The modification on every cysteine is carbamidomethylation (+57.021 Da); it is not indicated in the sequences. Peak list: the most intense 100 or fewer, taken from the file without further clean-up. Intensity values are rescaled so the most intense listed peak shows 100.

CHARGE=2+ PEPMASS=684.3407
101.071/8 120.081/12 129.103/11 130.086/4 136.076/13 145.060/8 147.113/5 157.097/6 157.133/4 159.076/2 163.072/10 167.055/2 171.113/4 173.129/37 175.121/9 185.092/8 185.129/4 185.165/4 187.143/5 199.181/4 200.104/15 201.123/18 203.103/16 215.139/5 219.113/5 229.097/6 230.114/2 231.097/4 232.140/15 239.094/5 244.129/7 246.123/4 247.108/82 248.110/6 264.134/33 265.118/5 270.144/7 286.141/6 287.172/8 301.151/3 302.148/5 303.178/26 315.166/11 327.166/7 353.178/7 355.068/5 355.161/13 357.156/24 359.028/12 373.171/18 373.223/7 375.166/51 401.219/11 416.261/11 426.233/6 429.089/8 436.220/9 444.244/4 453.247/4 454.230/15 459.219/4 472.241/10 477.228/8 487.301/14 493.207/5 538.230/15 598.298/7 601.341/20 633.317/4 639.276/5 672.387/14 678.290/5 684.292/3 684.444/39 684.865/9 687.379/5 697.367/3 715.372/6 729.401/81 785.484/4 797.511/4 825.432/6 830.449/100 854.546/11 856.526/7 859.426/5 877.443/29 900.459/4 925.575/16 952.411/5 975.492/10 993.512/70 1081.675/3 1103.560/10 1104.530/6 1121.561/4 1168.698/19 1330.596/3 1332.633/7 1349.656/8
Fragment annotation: 175.12 [y1 +R], 232.14 [y2 +G], 303.18 [y3 +A], 416.26 [y4 +I], 487.30 [y5 +A], 601.34 [y6 +N], 729.40 [y8 +GA], 830.45 [y9 +T], 993.51 [y10 +Y], 1121.56 [y11 +Q], 247.11 [b2 +(+27.99)-FA], 375.17 [b3 +Q], 538.23 [b4 +Y], 639.28 [b5 +T], 952.41 [b9], 975.49 [y10-H2O], 1103.56 [y11-H2O], 229.10 [b2-H2O], 357.16 [b3-H2O], 678.29 [b6-H2O], 219.11 [a2], 157.13 [int(AI-CO)], 159.08 [int(TG)], 185.13 [int(AI)], 200.10 [int(AQ)], 230.11 [int(TGA)], 265.12 [int(YT)], 101.07 [Imm-Q], 120.08 [Imm-F], 136.08 [Imm-Y], 248.11 [b2 isotope]
Possible identities: {"(+27.99)-FAQYTGANAIAGR": "moderate, 80%"}

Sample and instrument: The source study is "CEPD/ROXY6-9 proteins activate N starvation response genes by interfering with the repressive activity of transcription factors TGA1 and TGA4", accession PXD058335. The origin of the sample is Arabidopsis thaliana. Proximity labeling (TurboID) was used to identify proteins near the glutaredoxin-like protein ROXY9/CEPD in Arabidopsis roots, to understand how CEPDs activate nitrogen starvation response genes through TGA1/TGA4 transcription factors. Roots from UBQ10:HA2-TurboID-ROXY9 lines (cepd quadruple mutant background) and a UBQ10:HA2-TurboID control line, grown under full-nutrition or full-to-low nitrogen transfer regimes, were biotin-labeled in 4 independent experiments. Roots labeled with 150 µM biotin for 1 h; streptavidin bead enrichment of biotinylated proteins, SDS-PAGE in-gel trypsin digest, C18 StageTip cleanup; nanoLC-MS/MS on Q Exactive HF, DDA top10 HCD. The sample: strain: Col-0; material: root; treatment: biotin 150 µM, 1 h; extract: streptavidin pull-down of biotinylated proteins. The peptides result from digestion with trypsin. Mass spectrometer: Q Exactive HF. The peak lists were processed by MaxQuant, which moves fragments of known charge to their 1+ m/z.